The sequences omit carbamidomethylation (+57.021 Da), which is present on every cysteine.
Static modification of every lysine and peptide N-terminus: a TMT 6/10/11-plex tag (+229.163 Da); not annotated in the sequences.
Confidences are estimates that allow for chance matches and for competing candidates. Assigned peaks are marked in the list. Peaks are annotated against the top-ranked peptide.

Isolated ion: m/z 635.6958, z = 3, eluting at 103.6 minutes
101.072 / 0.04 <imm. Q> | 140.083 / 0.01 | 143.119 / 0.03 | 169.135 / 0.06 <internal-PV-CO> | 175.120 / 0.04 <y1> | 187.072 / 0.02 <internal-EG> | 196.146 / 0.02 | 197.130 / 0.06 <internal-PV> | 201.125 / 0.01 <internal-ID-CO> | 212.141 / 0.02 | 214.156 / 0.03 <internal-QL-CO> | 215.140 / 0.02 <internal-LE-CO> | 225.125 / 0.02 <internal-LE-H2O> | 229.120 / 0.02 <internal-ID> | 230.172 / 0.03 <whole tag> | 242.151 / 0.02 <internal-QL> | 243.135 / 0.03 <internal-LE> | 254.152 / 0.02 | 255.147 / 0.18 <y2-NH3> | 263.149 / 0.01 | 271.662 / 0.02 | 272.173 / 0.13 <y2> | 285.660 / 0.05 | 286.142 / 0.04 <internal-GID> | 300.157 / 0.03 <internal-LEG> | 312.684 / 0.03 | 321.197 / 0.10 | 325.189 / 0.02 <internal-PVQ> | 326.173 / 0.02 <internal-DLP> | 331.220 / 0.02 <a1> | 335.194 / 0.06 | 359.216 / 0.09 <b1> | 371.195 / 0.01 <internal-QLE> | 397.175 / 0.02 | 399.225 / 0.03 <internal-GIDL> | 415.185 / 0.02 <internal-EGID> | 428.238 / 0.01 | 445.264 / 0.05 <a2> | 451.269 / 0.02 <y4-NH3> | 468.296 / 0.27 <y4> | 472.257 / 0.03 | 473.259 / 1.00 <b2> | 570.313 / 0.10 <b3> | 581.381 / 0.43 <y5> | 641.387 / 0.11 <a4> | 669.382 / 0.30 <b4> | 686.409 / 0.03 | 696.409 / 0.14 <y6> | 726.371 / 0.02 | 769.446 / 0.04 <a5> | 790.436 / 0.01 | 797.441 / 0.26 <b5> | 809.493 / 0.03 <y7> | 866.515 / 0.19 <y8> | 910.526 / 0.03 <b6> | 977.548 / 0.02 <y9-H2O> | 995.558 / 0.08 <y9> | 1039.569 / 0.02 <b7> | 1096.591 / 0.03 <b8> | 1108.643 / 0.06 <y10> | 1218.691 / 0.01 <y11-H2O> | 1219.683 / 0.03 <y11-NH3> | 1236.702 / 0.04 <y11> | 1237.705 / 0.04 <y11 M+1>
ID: ENPVQLEGIDLPVPR, 99%
Molecular formula: C82[13C]4H142N21[15N]O26; Theoretical neutral mass: 1904.0570 Da; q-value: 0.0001; Protein: Elongation factor G (Dhaf_2972, B8FYS2); Residues: 371-385; Taxon: Desulfitobacterium hafniense

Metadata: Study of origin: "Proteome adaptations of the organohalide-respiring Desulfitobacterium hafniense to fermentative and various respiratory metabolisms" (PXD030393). The biological source of the sample is Desulfitobacterium hafniense DCB-2. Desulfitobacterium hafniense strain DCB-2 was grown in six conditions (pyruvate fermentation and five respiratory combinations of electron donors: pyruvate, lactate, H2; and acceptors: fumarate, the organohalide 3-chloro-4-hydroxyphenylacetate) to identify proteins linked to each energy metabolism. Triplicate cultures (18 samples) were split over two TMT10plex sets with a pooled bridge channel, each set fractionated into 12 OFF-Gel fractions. Conditions of this sample: strain: DCB-2; material: cells; extract: OFF-Gel peptide fraction; fraction: 01. Cleaved with trypsin. Run on Orbitrap Fusion Lumos, fragmented with HCD.